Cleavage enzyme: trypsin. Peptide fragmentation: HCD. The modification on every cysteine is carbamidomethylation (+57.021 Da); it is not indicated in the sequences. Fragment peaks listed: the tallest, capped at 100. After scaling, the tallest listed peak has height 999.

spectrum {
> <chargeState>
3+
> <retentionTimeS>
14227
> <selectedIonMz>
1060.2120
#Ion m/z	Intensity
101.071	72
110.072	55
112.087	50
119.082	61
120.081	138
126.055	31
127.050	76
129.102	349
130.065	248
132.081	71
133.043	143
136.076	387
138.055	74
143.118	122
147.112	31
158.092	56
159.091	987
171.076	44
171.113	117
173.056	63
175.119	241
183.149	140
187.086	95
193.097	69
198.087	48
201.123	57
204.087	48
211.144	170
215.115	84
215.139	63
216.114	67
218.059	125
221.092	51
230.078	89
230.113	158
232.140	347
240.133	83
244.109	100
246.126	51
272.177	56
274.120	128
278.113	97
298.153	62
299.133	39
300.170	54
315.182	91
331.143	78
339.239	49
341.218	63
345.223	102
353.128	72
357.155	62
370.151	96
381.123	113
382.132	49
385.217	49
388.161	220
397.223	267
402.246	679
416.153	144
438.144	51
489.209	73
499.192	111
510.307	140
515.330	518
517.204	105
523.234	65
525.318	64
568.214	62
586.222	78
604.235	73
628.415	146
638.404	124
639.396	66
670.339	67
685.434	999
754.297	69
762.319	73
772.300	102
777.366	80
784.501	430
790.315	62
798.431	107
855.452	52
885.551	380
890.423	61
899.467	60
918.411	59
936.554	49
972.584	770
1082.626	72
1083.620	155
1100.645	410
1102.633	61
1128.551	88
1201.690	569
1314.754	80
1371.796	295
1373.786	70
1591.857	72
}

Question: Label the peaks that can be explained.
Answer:
175.119 → y1
232.140 → y2
345.223 → y3
402.246 → y4
515.330 → y5
628.415 → y6
685.434 → y7
784.501 → y8
885.551 → y9
972.584 → y10
1100.645 → y11
1201.690 → y12
1371.796 → y14
173.056 → b2
230.078 → b3
416.153 → b4
517.204 → b5
604.235 → b6
790.315 → b7
918.411 → b8
1128.551 → b10
158.092 → y1-NH3
215.115 → y2-NH3
385.217 → y4-NH3
1082.626 → y11-H2O
1083.620 → y11-NH3
499.192 → b5-H2O
586.222 → b6-H2O
772.300 → b7-H2O
388.161 → a4
489.209 → a5
762.319 → a7
143.118 → internal GL-CO
171.113 → internal GL
183.149 → internal PL-CO
193.097 → internal GY-CO
201.123 → internal TV
211.144 → internal PL
215.139 → internal LT
216.114 → internal GW-CO
218.059 → internal CG
221.092 → internal GY
230.113 → internal TQ
244.109 → internal GW
246.126 → internal SW-CO
272.177 → internal LW-CO
274.120 → internal SW
278.113 → internal GYG
300.170 → internal LW
315.182 → internal WK
331.143 → internal LCG
339.239 → internal KPL
341.218 → internal GIIG
381.123 → internal CGY
397.223 → internal PLW
438.144 → internal CGYG
510.307 → internal PLWL
525.318 → internal WKPL
670.339 → internal PLWLC
101.071 → immonium Q
112.087 → immonium R-NH3
133.043 → immonium C(cam)
136.076 → immonium Y
159.091 → immonium W

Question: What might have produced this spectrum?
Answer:
  N[Deamidated]GGWTSWKPLWLCGYGLTQSTVGIIGLGR	very high, 99%

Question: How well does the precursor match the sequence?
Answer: Compared with the calculated m/z (1060.2096), the error amounts to +2.3 ppm.